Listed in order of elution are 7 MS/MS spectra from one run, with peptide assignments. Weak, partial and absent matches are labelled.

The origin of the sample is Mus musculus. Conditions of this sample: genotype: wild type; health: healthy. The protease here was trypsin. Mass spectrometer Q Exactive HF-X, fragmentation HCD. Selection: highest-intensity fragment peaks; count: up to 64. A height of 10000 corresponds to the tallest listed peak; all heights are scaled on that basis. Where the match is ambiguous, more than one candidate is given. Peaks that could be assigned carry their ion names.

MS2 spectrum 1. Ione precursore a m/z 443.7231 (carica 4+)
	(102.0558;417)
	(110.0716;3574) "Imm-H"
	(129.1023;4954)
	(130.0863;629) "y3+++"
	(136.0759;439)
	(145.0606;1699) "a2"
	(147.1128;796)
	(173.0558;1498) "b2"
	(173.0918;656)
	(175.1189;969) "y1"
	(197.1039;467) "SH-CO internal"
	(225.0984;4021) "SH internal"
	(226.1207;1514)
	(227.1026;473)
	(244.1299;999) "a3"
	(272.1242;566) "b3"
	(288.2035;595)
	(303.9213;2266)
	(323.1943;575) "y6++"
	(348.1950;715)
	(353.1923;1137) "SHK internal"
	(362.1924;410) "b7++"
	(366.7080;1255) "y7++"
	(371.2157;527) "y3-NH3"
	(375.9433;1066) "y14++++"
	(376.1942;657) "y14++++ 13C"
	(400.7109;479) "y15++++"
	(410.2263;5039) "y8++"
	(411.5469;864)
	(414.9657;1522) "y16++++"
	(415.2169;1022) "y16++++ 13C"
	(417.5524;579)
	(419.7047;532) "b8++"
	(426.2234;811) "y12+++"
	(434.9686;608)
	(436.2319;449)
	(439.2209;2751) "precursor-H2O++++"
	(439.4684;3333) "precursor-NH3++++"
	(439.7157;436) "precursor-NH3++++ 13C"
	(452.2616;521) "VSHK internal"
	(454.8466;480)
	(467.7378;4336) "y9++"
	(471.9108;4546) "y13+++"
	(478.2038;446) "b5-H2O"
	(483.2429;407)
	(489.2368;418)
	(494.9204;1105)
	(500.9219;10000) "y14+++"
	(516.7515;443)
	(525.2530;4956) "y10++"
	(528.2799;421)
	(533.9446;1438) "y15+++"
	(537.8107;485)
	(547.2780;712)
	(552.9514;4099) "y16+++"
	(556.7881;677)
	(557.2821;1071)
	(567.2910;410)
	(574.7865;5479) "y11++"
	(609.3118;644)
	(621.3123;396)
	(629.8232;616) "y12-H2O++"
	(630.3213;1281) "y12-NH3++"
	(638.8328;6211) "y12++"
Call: N[Deamidated]GVSHKVDDSSGSIGRR
P(correct): 0.98
Calculated monoisotopic mass: 1770.8609 Da

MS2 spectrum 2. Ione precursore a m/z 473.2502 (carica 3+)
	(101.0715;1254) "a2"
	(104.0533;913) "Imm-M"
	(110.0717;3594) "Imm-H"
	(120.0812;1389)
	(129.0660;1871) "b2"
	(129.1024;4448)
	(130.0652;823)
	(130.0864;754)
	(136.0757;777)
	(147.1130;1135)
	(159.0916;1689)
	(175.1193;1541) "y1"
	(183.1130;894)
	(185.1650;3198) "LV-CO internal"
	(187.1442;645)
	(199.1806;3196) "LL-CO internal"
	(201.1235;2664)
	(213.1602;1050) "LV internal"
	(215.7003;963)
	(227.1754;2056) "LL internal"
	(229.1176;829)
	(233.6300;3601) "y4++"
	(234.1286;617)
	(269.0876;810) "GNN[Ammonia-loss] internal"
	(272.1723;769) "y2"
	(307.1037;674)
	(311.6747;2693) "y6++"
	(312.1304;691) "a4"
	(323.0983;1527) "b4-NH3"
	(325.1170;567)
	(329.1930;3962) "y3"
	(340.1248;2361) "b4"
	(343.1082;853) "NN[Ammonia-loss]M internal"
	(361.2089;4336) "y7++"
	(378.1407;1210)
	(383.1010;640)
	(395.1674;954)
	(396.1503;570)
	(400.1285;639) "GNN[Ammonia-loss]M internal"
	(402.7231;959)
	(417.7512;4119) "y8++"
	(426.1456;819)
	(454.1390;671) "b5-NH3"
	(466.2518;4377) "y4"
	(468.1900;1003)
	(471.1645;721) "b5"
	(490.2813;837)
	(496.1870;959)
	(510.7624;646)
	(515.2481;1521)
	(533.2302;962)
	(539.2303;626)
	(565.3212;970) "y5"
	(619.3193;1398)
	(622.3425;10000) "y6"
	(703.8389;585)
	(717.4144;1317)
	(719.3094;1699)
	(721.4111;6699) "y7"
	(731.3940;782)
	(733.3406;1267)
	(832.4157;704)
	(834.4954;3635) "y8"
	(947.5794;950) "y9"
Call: AGNN[Ammonia-loss]MLLVGVHGPR
P(correct): 0.35
Not ruled out: AGN[Ammonia-loss]NMLLVGVHGPR - 0.35

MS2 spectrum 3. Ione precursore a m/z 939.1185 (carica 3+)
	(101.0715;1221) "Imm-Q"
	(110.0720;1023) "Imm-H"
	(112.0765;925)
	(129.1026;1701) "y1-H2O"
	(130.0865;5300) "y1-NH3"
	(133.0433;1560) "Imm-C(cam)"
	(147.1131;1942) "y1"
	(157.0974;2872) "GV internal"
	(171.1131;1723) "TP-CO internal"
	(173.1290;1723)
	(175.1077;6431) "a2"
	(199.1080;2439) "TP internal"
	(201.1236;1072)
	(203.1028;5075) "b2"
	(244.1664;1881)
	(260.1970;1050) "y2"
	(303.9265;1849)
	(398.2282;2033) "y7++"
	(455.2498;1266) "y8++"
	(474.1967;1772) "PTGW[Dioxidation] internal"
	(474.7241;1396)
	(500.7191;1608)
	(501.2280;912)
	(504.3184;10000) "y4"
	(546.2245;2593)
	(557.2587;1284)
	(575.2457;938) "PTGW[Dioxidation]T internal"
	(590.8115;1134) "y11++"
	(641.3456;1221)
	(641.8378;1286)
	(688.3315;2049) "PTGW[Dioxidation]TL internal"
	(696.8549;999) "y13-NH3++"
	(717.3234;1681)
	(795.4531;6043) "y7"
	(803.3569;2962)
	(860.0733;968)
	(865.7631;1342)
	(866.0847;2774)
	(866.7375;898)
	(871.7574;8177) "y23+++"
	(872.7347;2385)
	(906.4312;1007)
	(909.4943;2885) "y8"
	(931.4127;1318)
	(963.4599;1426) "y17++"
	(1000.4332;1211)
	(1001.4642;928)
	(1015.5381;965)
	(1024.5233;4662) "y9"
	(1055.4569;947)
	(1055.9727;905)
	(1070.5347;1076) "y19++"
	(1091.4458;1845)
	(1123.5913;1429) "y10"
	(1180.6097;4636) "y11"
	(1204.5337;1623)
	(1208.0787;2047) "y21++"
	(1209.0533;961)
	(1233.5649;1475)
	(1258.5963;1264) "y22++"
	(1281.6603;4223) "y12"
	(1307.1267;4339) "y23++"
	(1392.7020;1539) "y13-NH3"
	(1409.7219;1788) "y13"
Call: TTPTGW[Dioxidation]TLDQC[Carbamidomethyl]IQTGVDNPGHPFIK
P(correct): 0.85
Calculated monoisotopic mass: 2814.3283 Da

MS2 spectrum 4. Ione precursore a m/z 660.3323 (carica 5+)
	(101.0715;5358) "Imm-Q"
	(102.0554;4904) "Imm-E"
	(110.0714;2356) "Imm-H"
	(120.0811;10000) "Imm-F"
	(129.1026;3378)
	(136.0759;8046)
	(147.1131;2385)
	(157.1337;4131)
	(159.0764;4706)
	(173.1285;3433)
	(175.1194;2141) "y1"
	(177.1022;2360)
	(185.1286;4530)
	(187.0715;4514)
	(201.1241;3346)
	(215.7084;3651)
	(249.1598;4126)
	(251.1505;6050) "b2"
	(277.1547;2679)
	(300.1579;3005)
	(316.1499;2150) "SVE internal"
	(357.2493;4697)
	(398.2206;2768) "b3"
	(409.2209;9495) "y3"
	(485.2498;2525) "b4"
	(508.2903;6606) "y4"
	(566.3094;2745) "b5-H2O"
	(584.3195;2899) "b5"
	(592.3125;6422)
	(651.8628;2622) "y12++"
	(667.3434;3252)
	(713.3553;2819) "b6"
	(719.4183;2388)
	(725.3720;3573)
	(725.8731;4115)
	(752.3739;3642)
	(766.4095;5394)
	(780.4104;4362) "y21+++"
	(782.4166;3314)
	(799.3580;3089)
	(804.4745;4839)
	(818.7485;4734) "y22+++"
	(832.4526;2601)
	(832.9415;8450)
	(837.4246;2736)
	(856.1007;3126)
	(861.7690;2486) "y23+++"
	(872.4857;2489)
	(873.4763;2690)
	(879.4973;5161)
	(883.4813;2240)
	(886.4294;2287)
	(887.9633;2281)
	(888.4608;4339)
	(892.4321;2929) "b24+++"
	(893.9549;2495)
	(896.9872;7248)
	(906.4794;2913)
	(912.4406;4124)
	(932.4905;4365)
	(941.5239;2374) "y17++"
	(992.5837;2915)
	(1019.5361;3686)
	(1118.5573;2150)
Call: LHFSVEEDDDVQHESILNRPGLGSIVFSR at M+2
P(correct): 0.70
Not ruled out: LHFSVEEDDDVQ[Deamidated]HESILNRPGLGSIVFSR at M+1 - 0.10; LHFSVEEDDDVQHESILN[Deamidated]RPGLGSIVFSR at M+1 - 0.05

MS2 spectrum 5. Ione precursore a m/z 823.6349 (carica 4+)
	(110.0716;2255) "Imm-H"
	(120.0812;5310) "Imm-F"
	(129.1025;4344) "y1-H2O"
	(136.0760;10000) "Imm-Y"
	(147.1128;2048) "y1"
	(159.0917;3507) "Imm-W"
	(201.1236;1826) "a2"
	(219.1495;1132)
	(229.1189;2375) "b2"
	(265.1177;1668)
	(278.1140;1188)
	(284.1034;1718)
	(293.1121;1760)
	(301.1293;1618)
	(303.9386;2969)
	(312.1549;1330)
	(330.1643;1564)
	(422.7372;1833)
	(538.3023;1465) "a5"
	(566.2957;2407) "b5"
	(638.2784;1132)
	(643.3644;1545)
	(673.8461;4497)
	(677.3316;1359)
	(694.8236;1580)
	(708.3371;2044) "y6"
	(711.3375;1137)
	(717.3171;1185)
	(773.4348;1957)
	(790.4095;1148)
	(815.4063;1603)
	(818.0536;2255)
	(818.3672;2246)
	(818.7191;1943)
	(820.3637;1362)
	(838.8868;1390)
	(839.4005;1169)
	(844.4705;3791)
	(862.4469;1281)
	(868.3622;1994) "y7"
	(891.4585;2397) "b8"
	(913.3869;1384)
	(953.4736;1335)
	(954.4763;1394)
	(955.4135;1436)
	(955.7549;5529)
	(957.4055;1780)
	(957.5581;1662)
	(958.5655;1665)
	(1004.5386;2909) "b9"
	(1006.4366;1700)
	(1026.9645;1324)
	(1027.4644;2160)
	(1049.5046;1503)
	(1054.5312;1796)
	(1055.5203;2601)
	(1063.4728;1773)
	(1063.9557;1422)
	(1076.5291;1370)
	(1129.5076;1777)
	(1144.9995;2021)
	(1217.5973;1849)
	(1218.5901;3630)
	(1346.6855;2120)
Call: LDSLHPDLIYNVSWNHN[Deamidated]GSLFC[Carbamidomethyl]SAC[Carbamidomethyl]KDK
P(correct): 0.45
Not ruled out: LDSLHPDLIYN[Deamidated]VSWNHNGSLFC[Carbamidomethyl]SAC[Carbamidomethyl]KDK - 0.15; LDSLHPDLIYNVSWN[Deamidated]HNGSLFC[Carbamidomethyl]SAC[Carbamidomethyl]KDK - 0.10

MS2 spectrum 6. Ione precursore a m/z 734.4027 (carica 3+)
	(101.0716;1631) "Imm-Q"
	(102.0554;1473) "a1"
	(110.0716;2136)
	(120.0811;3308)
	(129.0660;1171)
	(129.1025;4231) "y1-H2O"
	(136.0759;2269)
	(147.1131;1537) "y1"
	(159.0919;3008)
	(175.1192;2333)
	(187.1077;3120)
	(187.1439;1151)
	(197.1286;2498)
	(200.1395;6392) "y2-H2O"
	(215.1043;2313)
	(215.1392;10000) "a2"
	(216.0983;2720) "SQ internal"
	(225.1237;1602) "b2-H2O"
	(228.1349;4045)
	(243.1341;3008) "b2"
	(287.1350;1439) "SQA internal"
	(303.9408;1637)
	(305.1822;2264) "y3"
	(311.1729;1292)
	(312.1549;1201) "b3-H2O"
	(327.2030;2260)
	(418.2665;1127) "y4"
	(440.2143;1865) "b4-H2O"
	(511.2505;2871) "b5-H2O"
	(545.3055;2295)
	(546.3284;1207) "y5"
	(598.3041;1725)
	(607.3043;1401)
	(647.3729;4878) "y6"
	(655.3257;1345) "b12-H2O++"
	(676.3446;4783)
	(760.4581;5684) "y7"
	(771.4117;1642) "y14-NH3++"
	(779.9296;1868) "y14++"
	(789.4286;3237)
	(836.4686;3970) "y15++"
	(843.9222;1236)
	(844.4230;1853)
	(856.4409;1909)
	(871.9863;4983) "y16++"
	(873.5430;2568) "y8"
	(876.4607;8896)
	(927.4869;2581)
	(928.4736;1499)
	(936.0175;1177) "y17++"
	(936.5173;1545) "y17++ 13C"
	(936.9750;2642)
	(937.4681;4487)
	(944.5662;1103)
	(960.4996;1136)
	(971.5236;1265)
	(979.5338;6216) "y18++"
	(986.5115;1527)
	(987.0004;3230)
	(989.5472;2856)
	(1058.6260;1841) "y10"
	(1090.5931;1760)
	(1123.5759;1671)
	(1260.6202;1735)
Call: ELSQALENEKNALLTQISAK at M+1
P(correct): 0.99
Calculated monoisotopic mass: 2199.1747 Da

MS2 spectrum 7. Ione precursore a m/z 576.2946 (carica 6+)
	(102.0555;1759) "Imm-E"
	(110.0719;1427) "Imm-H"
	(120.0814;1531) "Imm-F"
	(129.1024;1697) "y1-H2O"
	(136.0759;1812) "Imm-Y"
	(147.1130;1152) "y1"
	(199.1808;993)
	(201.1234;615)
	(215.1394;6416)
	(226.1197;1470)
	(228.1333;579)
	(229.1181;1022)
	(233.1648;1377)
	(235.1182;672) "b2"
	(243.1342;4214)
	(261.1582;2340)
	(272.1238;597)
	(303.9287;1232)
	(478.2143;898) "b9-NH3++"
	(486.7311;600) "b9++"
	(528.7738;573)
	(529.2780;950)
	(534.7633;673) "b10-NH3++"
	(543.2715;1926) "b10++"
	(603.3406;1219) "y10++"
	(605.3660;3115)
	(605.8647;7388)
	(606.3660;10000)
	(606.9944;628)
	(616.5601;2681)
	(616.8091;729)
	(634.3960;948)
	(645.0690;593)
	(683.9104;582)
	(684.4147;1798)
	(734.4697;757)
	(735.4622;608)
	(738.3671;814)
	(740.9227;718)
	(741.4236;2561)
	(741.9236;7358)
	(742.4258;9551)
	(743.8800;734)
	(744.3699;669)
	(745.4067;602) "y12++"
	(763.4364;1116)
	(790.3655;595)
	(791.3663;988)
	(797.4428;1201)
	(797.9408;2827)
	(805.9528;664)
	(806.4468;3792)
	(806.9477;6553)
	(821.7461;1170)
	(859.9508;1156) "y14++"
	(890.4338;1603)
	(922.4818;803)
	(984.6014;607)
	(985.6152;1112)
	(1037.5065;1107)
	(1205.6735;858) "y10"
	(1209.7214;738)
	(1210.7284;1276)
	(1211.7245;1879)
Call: HPPEN[Deamidated]GKPNILNC[Carbamidomethyl]YVTQFHPPHIEIQMLK
P(correct): 0.60
Not ruled out: HPPENGKPN[Deamidated]ILNC[Carbamidomethyl]YVTQFHPPHIEIQMLK - 0.10